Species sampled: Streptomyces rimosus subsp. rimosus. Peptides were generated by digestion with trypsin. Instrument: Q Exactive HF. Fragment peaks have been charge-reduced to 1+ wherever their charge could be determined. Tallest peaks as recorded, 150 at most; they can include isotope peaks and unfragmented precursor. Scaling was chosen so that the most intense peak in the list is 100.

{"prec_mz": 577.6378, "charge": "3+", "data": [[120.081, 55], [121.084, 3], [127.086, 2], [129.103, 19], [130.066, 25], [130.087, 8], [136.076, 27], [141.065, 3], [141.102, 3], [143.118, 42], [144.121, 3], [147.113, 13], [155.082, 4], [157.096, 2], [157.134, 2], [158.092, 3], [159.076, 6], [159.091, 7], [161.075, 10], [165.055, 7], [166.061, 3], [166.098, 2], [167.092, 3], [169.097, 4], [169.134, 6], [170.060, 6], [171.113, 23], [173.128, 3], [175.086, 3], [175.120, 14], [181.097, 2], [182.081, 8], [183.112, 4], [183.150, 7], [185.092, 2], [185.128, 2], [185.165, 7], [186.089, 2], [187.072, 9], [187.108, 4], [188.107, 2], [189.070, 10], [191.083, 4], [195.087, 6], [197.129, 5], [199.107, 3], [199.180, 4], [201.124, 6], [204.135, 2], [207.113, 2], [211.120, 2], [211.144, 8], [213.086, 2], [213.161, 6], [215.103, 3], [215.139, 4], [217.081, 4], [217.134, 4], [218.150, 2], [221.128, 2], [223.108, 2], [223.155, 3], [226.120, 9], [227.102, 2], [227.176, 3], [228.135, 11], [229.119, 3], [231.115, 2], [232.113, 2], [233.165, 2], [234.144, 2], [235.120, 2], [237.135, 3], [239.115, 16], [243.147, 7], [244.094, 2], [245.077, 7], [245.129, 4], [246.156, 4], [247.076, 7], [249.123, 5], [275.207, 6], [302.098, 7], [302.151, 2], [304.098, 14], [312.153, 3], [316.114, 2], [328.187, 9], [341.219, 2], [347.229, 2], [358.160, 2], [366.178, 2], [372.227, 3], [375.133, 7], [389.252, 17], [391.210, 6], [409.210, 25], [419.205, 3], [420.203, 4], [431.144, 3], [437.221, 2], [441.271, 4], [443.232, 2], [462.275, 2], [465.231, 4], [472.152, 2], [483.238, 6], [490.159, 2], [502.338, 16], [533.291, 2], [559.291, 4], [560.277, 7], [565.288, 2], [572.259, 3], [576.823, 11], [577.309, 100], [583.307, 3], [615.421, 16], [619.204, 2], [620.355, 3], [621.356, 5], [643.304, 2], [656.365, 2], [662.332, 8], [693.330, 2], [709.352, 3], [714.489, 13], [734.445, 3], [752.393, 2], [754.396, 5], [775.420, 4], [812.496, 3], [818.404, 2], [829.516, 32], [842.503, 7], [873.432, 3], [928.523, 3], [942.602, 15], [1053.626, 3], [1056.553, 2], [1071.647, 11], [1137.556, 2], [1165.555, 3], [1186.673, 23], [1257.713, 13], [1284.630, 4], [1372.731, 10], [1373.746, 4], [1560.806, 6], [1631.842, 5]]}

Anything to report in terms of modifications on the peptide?
No.

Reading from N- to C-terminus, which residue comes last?
It is lysine (K).

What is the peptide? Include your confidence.
VAGMDADEIDVLLNKK 99%

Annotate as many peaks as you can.
129.103 is y1-H2O, 130.087 is y1-NH3, 143.118 is a2, 144.121 is a2 M+1, 147.113 is y1, 171.113 is b2, 228.135 is b3, 275.207 is y2, 302.098 is int DAD, 304.098 is int GMD, 316.114 is int ADE, 328.187 is int IDV, 341.219 is int LLN, 358.160 is int DEI, 372.227 is y3-NH3, 375.133 is int AGMD, 389.252 is y3, 431.144 is int DADE, 441.271 is int IDVL, 502.338 is y4, 615.421 is y5, 620.355 is y11-H2O 2+, 714.489 is y6, 752.393 is y13 2+, 812.496 is y7-NH3, 829.516 is y7, 942.602 is y8, 1053.626 is y9-H2O, 1071.647 is y9, 1186.673 is y10, 1257.713 is y11, 1372.731 is y12, 1373.746 is y12 M+1, 1560.806 is y14, 1631.842 is y15

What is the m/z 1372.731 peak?
For m/z 1372.731, the assignment is y12: the last 12 residues (DADEIDVLLNKK), charge 1+.

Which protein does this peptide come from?
Acetate kinase (ackA, A0ABY3Z043), residues 261 to 276.

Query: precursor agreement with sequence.
Computed m/z 577.6380, giving -0.3 ppm error.